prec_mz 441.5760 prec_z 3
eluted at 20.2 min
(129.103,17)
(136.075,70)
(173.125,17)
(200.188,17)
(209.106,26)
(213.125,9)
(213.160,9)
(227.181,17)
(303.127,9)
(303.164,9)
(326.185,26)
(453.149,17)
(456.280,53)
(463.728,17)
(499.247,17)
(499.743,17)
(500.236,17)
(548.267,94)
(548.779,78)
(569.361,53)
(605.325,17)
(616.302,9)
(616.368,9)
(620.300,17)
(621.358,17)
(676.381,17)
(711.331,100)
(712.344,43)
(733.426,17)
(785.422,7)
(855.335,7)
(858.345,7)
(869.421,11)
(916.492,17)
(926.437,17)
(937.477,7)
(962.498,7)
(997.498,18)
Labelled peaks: 869.421 -> y8; 926.437 -> y9; 463.728 -> y9(2+); 997.498 -> y10; 499.247 -> y10(2+); 548.779 -> y11(2+); 605.325 -> y12(2+); 227.181 -> b2
First choice: ILVAGSHADNLGR, 0.90
Mods: none
Formula: C56H95N19O18
Calculated mass: 1321.7102 Da
Backbone bonds with an ion: 5 of 12
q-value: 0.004
Protein: beta-glucosidase (LOC101510720, A0A1S3E8Q6)
Residues whose order the peaks leave open: S6-R13

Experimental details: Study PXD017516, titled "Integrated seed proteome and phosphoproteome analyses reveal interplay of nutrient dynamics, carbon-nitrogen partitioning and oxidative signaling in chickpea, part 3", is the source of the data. Organism of origin: Cicer arietinum. Phosphoproteome study of chickpea seeds across three sequential developmental phases (nutrient synthesis, accumulation and utilization), spanning the photoheterotrophic developing seed to mature and germinating seeds. TiO2-enriched phosphopeptides from each phase were analysed in triplicate. Phenol extraction with methanolic ammonium acetate precipitation, TFE-based in-solution trypsin digestion, TiO2 phosphopeptide enrichment; LC-MS/MS on TripleTOF 6600. Peptides were produced with trypsin as the protease. Tandem mass spectra were obtained on TripleTOF 6600.